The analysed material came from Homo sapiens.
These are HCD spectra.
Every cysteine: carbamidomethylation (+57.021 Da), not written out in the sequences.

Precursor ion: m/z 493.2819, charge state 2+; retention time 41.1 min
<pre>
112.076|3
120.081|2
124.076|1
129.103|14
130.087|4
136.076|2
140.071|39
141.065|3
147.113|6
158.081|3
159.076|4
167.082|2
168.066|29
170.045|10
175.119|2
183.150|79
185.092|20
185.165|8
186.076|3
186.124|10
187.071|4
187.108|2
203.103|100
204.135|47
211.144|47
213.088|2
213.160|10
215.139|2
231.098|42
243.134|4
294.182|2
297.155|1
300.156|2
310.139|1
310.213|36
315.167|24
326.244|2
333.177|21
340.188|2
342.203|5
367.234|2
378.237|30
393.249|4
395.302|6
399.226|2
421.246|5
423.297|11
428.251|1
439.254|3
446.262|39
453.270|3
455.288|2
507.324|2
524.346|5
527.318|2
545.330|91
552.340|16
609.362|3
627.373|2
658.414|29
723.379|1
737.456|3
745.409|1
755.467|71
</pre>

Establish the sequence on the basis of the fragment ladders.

At charge 2+, a precursor m/z of 493.2819 gives a neutral mass of 984.549 Da.

y-ion ladder, read starting at the C-terminus, from H2O plus a proton (19.018):
y1 147.113: +128.095 = K
y2 204.135: +57.022 = G
y3 333.177: +129.042 = E
y4 446.262: +113.085 = L/I
y5 545.330: +99.068 = V
y6 658.414: +113.084 = L/I
y7 755.467: +97.053 = P
Between the last y ion and the whole peptide (MH+): 230.09 = possibly E + T, or M + V (order not shown)

These singly charged ions give only part of the sequence: [230.09]PLVLEGK. L is written for L/I.

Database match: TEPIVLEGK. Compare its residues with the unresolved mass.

230.09: TE, 230.090 by calculation
The whole peptide comes to 984.549 Da, against 984.549 measured.

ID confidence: very strong, 99%
Identified fragments: y1-H2O at 129.103, y1-NH3 at 130.087, y1 at 147.113, internal EG-CO at 159.076, internal PI-CO at 183.150, internal IV-CO at 185.165, y2-H2O at 186.124, internal EG at 187.071, y2-NH3 at 187.108, a2 at 203.103, y2 at 204.135, internal PI at 211.144, b2-H2O at 213.088, internal IV at 213.160, internal LE-CO at 215.139, b2 at 231.098, internal LE at 243.134, a3 at 300.156, b3-H2O at 310.139, internal PIV at 310.213, y3-H2O at 315.167, internal IVL at 326.244, y3 at 333.177, internal EPI at 340.188, internal VLE at 342.203, y7^2 at 378.237, internal VLEG at 399.226, internal PIVL at 423.297, y4-H2O at 428.251, internal EPIV at 439.254, y4 at 446.262, internal IVLE at 455.288, y5-H2O at 527.318, y5 at 545.330, internal PIVLE at 552.340, internal PIVLEG at 609.362, y6 at 658.414, y7-H2O at 737.456, y7 at 755.467